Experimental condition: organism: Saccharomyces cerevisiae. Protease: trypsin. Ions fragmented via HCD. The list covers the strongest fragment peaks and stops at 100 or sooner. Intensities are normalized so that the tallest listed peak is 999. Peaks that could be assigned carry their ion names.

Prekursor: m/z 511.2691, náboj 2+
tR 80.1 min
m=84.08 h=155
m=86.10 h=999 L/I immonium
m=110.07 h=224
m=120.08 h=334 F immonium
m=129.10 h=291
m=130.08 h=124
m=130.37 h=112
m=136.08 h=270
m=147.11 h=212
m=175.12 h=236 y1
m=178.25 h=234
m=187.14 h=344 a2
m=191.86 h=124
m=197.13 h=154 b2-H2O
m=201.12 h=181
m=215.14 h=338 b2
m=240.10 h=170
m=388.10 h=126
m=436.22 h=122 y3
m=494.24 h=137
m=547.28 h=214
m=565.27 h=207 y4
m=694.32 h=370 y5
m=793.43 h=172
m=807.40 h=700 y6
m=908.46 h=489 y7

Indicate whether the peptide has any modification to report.
No, none.

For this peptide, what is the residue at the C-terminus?
Residue: arginine (R).

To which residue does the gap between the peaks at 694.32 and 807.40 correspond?
Taking the difference yields 113.08, in agreement with leucine or isoleucine (L/I), residue mass 113.08.

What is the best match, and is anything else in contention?
1. LTLEEFNR, confident, 99%

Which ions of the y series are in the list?
y1, y3, y4, y5, y6 and y7.